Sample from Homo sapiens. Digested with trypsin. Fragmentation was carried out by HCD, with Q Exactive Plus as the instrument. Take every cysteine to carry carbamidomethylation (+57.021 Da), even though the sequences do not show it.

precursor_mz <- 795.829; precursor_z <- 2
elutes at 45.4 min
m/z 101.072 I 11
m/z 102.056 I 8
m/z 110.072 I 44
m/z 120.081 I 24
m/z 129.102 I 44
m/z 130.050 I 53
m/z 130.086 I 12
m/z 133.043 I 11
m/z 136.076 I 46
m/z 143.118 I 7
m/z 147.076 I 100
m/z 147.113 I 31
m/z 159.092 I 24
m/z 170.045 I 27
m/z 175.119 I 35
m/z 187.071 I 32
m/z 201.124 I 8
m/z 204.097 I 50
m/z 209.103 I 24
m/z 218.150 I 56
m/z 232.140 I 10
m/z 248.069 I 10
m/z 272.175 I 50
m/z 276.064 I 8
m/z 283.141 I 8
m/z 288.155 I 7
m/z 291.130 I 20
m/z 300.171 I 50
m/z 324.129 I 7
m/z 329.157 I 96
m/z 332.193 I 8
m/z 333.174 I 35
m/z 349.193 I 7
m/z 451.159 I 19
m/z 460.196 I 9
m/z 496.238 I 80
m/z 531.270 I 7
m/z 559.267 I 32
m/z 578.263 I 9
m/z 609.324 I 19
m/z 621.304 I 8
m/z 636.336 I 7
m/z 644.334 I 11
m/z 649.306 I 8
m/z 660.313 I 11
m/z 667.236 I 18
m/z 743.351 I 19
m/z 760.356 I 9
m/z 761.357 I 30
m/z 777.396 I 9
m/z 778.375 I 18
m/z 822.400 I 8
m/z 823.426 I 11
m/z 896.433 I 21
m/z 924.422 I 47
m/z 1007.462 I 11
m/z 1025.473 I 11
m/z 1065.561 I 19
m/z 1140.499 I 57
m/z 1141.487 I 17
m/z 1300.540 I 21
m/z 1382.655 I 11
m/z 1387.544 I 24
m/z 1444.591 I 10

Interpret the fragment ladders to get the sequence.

Since the precursor at m/z 795.829 has charge 2+, its neutral mass is 1589.643 Da.

y series, read from the C-terminus, beginning at water plus a proton (19.018):
y1 147.076: +128.058 = Q
y2 204.097: +57.021 = G
y3 291.130: +87.033 = S
y4 451.159: +160.029 = C(+57.02)
y6 667.236: +216.077 = tentatively D + T, or E + S, order unknown
Taking the last y ion from MH+ leaves 923.41 = residues not identified by this step

b ladder as read from the N-terminus, with a proton (1.007) as the base:
b(n) 329.157: +328.150 = residues not identified by this step
b(n) 460.196: +131.039 = M
b(n) 559.267: +99.071 = V
b(n) 660.313: +101.046 = T
b(n) 761.357: +101.044 = T
b(n) 924.422: +163.065 = Y
b(n) 1025.473: +101.051 = T
b(n) 1140.499: +115.026 = D
b(n) 1300.540: +160.041 = C(+57.02)
b(n) 1444.591: +144.051 = tentatively G + S, order unknown
Last b ion to MH+ minus water: 128.05 = Q

What the steps support is (328.150 Da)MVTTYTDCSGQ; they leave the rest open.

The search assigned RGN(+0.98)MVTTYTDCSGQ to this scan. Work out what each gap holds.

The gap of 328.150 is RGN(+0.98), calculated 328.150.
The peptide's calculated mass is 1589.645 Da.

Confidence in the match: 98%
Assignments: 147.076 [y1]; 329.157 [b3]; 1140.499 [b10]; 130.050 [y1-NH3]; 204.097 [y2]; 924.422 [b8]; 136.076 [immonium Y]; 559.267 [b5]; 187.071 [y2-NH3]; 761.357 [b7]; 896.433 [a8]; 1300.540 [b11]; 291.130 [y3]; 743.351 [b7-H2O]; 451.159 [y4]; 667.236 [y6]; 1025.473 [b9]; 101.072 [immonium Q]; 1007.462 [b9-H2O]; 133.043 [immonium C(cam)]; 660.313 [b6]; 248.069 [CS internal]; 1444.591 [b13]; 460.196 [b4]; 201.124 [VT internal]; 276.064 [DC internal]; 531.270 [a5]